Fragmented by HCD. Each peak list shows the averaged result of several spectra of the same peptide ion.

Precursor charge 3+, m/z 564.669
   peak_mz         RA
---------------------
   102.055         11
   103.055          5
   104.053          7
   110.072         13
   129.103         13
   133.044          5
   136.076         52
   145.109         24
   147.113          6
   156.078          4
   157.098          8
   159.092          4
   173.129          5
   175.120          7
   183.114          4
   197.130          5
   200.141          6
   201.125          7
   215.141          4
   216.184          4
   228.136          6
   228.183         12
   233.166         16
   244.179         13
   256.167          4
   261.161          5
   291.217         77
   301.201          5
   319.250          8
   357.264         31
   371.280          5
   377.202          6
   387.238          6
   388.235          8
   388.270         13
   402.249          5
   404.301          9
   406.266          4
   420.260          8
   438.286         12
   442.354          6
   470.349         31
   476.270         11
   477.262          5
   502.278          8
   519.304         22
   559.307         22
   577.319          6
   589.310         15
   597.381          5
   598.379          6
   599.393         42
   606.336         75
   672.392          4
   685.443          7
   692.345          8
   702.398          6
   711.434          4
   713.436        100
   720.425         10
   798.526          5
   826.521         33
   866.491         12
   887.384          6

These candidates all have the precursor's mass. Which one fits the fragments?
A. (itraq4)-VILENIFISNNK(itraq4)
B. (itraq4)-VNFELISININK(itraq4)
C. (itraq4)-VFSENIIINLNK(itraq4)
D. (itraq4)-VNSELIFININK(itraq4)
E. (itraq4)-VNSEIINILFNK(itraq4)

A
A count of matched b and y ions gives 10 for A, 2 for B, 2 for C, 2 for D and 2 for E.

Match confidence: confident
Assigned peaks: b5 = 713.436 | y1 = 291.217 | y4 = 606.336 | b4 = 599.393 | b6 = 826.521 | b3 = 470.349 | b2 = 357.264 | cleaved tag = 145.109 | y3 = 519.304 | int IF-CO = 233.166 | y4-NH3 = 589.310 | b1 = 244.179 | y6 = 866.491 | Imm-E = 102.055 | y3-NH3 = 502.278 | y2-NH3 = 388.235 | int IS = 201.125 | a5 = 685.443 | int NI = 228.136 | y5-NH3 = 702.398 | a3 = 442.354 | int NI-CO = 200.141 | int IF = 261.161 | int IS-CO = 173.129 | a6 = 798.526 | a1 = 216.184 | int IS-H2O = 183.114